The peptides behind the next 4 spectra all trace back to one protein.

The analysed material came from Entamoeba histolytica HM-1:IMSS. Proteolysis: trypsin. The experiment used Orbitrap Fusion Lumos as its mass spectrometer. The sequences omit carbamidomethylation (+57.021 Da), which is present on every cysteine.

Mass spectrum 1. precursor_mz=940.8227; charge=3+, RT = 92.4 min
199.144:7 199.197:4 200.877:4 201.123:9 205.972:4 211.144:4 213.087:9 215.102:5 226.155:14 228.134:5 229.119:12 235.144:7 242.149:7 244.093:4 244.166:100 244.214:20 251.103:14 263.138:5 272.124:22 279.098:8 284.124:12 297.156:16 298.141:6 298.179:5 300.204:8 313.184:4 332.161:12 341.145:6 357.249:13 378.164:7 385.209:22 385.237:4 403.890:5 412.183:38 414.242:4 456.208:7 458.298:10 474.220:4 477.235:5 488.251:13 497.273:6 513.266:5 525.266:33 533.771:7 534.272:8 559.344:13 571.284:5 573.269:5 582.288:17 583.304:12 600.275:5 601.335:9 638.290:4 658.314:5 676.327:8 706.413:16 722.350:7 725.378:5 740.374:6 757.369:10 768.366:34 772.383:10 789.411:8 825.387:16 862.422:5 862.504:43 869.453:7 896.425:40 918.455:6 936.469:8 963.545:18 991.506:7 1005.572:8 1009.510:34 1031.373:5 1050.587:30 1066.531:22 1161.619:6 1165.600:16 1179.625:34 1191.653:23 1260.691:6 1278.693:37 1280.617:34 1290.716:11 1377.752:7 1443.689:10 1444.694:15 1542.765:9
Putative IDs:
#1 DPAQIGWGALGVDYVVESTGVFTTIPK	highly likely, 90%
#2 PDAQIGWGALGVDYVVESTGVFTTIPK	less likely, 5%
These differ by one swap of neighbours.
Interpreted peaks under the best match: {"199.144": "internal-VV", "201.123": "internal-VE-28", "211.144": "internal-IP", "213.087": "b2", "215.102": "internal-VD", "226.155": "y2-18", "229.119": "internal-VE", "235.144": "internal-YV-28", "242.149": "internal-QI", "244.166": "y2", "251.103": "internal-DY-28", "263.138": "internal-YV", "272.124": "internal-GVD", "279.098": "internal-DY", "284.124": "b3", "297.156": "internal-PAQ", "313.184": "internal-AQI", "357.249": "y3", "378.164": "internal-VDY", "385.209": "internal-LGVD", "412.183": "b4", "458.298": "y4", "477.235": "internal-VDYV", "497.273": "a5", "525.266": "b5", "559.344": "y5", "582.288": "b6", "706.413": "y6", "740.374": "a7", "768.366": "b7", "825.387": "b8", "862.504": "y8", "869.453": "y16-17(2+)", "896.425": "b9", "963.545": "y9", "991.506": "b10-18", "1009.510": "b10", "1050.587": "y10", "1066.531": "b11", "1161.619": "y11-18", "1165.600": "b12", "1179.625": "y11", "1260.691": "y12-18", "1278.693": "y12", "1280.617": "b13", "1377.752": "y13", "1443.689": "b14", "1444.694": "b14 13C", "1542.765": "b15"}

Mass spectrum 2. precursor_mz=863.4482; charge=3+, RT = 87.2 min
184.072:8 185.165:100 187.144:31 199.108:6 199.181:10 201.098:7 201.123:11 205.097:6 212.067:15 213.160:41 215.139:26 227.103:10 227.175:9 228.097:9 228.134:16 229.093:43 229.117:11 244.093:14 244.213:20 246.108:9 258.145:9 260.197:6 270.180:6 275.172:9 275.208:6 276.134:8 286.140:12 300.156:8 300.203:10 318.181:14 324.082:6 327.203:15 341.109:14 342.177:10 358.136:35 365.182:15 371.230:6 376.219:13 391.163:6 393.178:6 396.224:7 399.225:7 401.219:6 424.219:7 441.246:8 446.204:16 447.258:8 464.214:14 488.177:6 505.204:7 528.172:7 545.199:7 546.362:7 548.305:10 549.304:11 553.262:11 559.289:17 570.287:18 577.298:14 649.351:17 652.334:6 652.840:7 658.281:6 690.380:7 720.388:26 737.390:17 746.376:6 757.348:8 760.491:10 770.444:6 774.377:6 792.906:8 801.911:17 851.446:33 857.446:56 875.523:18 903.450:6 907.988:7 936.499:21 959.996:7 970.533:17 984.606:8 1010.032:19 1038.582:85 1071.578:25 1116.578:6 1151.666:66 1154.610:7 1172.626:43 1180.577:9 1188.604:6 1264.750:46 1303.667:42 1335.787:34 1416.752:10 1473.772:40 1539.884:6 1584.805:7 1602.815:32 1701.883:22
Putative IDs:
#1 VINNEFGIVEGLMTTIHATTATQK	almost certain, 99%
Interpreted peaks: {"185.165": "a2", "187.144": "internal-TI-28", "201.098": "internal-NN-28", "201.123": "internal-VE-28", "205.097": "internal-FG", "213.160": "b2", "215.139": "internal-TI", "228.134": "internal-IN", "229.093": "internal-NN", "229.117": "internal-VE", "244.093": "internal-NE", "258.145": "y2-17", "270.180": "internal-GIV", "275.172": "y2", "286.140": "internal-VEG", "300.156": "internal-EGL", "318.181": "internal-FGI", "327.203": "b3", "342.177": "internal-INN", "358.136": "internal-NNE", "376.219": "y3", "391.163": "internal-NEF", "399.225": "internal-GIVE", "424.219": "b4-17", "441.246": "b4", "447.258": "y4", "505.204": "internal-NNEF", "548.305": "y5", "553.262": "b5-17", "570.287": "b5", "649.351": "y6", "652.334": "y12(2+)", "652.840": "y12(2+) 13C", "720.388": "y7", "737.390": "y14(2+)", "757.348": "b7-17", "774.377": "b7", "792.906": "y15-18(2+)", "801.911": "y15(2+)", "851.446": "y16(2+)", "857.446": "y8", "907.988": "y17(2+)", "936.499": "y18(2+)", "970.533": "y9", "1010.032": "y19(2+)", "1071.578": "y10", "1154.610": "y11-18", "1172.626": "y11", "1188.604": "y22(2+)", "1303.667": "y12", "1416.752": "y13", "1473.772": "y14", "1584.805": "y15-18", "1602.815": "y15", "1701.883": "y16"}

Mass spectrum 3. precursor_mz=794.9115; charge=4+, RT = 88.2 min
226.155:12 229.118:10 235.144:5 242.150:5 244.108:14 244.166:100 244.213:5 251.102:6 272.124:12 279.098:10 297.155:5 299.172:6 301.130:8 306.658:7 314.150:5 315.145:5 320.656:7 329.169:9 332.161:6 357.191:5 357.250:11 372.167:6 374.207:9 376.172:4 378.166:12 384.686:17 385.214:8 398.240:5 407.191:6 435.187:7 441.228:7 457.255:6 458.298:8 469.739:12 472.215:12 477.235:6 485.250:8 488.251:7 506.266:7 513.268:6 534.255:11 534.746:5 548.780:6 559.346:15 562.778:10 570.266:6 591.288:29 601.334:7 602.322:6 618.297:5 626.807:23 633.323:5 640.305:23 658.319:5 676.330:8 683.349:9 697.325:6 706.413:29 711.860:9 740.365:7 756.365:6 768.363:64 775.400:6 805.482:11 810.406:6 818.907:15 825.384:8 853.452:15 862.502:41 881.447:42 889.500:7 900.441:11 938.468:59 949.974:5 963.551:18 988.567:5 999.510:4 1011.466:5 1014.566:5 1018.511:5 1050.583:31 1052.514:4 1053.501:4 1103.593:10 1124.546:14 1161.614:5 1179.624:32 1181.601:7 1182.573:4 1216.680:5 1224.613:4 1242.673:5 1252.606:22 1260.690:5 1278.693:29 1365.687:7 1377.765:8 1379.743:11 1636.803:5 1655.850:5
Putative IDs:
#1 AERDPAQIGWGALGVDYVVESTGVFTTIPK	almost certain, 99%
Interpreted peaks: {"226.155": "y2-18", "229.118": "internal-VE", "242.150": "internal-QI", "244.108": "internal-GW", "244.166": "y2", "251.102": "internal-DY-28", "272.124": "internal-GVD", "279.098": "internal-DY", "297.155": "internal-PAQ", "299.172": "internal-QIG", "301.130": "internal-GWG", "315.145": "internal-WGA", "320.656": "b6(2+)", "357.191": "b3", "357.250": "y3", "372.167": "internal-GWGA", "376.172": "b7-17(2+)", "378.166": "internal-VDY", "384.686": "b7(2+)", "435.187": "internal-GVDY", "441.228": "b8(2+)", "458.298": "y4", "469.739": "b9(2+)", "472.215": "b4", "477.235": "internal-VDYV", "485.250": "internal-QIGW", "559.346": "y5", "562.778": "b10(2+)", "591.288": "b11(2+)", "618.297": "b12-17(2+)", "626.807": "b12(2+)", "640.305": "b6", "683.349": "b13(2+)", "706.413": "y6", "711.860": "b14(2+)", "740.365": "a7", "768.363": "b7", "805.482": "y7", "818.907": "b16(2+)", "853.452": "a8", "862.502": "y8", "881.447": "b8", "900.441": "b17(2+)", "938.468": "b9", "949.974": "b18(2+)", "963.551": "y9", "999.510": "b19(2+)", "1050.583": "y10", "1124.546": "b10", "1161.614": "y11-18", "1179.624": "y11", "1224.613": "a12", "1252.606": "b12", "1260.690": "y12-18", "1278.693": "y12", "1365.687": "b13", "1377.765": "y13", "1636.803": "b16", "1655.850": "y15"}

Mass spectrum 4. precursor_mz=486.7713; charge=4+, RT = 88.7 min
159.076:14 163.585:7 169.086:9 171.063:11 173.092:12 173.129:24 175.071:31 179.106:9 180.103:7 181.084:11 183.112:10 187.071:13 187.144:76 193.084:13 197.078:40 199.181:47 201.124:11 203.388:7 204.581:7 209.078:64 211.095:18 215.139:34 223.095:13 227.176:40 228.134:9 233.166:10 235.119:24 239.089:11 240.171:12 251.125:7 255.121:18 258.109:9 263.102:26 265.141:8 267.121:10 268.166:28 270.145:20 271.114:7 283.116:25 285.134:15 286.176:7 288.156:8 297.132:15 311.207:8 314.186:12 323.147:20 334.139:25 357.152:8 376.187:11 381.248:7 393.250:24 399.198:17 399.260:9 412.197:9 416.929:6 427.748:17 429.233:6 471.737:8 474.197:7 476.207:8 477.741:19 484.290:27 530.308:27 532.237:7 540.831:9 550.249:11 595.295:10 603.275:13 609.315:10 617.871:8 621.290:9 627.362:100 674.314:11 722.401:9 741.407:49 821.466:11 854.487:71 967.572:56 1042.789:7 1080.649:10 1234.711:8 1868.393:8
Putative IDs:
#1 SSIFDAAATILLNPHFVK	almost certain, 99%
Interpreted peaks: {"175.071": "b2", "258.109": "internal-DAA", "268.166": "internal-ATI-18", "270.145": "b3-18", "286.176": "internal-ATI", "288.156": "b3", "314.186": "y5(2+)", "334.139": "internal-FDA", "376.187": "internal-IFD", "393.250": "y3", "399.260": "internal-ATIL", "427.748": "y7(2+)", "484.290": "y8(2+)", "530.308": "y4", "532.237": "b5-18", "540.831": "y9(2+)", "550.249": "b5", "603.275": "b6-18", "617.871": "y11-18(2+)", "621.290": "b6", "627.362": "y5", "674.314": "b7-18", "741.407": "y6", "854.487": "y7", "967.572": "y8", "1080.649": "y9"}

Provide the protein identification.
Glyceraldehyde-3-phosphate dehydrogenase (EHI_008200, C4LVR9).

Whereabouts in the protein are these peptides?
AERDPAQIGWGALGVDYVVESTGVFTTIPK (77-106), DPAQIGWGALGVDYVVESTGVFTTIPK (80-106), VINNEFGIVEGLMTTIHATTATQK (162-185), SSIFDAAATILLNPHFVK (291-308).

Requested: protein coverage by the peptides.
The sequence coverage is 72 of 334 residues, equal to 22%.